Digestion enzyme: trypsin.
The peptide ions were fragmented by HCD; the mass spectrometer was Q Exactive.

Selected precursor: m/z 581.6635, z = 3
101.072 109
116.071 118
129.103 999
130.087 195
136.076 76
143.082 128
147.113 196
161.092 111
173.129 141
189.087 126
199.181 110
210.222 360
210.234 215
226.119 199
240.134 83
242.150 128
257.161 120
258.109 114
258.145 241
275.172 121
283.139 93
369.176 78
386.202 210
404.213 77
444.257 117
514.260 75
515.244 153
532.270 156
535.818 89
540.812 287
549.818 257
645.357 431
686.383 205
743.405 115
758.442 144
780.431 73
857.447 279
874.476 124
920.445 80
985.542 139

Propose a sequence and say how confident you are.
#1 STVRLEGNKLIQEQK: confident, 99%

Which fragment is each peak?
y1 (147.113), y2 (275.172), y3 (404.213), y4 (532.270), y5 (645.357), y6 (758.442), b2 (189.087), b4 (444.257), b6 (686.383), b7 (743.405), b8 (857.447), b9 (985.542), b10^2 (549.818), y1-H2O (129.103), y1-NH3 (130.087), y2-H2O (257.161), y2-NH3 (258.145), y3-H2O (386.202), y4-H2O (514.260), y4-NH3 (515.244), b10-H2O^2 (540.812), a2 (161.092), IQ internal (242.150), QE internal (258.109), imm(Q) (101.072)